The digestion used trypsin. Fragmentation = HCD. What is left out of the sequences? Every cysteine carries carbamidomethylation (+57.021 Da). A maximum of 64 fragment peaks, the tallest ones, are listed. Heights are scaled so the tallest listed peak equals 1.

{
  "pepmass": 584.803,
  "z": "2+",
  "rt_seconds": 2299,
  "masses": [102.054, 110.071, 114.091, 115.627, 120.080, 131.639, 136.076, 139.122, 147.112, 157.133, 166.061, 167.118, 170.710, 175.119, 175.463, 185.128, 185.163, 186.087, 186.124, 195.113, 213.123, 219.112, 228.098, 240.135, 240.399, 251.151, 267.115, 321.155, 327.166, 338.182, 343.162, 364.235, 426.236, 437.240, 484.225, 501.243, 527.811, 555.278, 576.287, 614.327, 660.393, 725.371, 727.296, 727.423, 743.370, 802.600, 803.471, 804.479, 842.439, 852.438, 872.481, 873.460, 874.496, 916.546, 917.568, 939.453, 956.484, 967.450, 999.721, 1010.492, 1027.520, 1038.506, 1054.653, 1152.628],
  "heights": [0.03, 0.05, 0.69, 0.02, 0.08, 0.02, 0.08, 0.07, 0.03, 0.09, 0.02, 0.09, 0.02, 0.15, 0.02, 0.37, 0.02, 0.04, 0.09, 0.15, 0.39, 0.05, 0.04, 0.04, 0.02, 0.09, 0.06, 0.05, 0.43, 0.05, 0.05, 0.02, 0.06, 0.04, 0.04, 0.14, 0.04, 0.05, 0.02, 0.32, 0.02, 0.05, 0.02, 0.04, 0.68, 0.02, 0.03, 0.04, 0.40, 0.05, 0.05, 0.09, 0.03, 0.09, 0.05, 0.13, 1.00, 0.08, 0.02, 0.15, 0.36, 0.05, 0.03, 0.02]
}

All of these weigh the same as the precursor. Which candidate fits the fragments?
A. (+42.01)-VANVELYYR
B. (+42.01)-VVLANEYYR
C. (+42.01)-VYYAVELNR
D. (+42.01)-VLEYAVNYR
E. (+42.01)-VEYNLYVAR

(A)
Compare the matched b and y ions: 12 for A, 4 for B, 2 for C, 3 for D and 2 for E.

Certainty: firm
Explained peaks:
m/z 175.119: y1+
m/z 338.182: y2+
m/z 501.243: y3+
m/z 614.327: y4+
m/z 743.370: y5+
m/z 842.439: y6+
m/z 956.484: y7+
m/z 1027.520: y8+
m/z 213.123: b2+
m/z 327.166: b3+
m/z 426.236: b4+
m/z 555.278: b5+
m/z 321.155: y2-NH3+
m/z 939.453: y7-NH3+
m/z 1010.492: y8-NH3+
m/z 195.113: b2-H2O+
m/z 114.091: a1+
m/z 185.128: a2+
m/z 576.287: parent-NH3++
m/z 186.087: int AN
m/z 343.162: int NVE
m/z 102.054: immonium E
m/z 136.076: immonium Y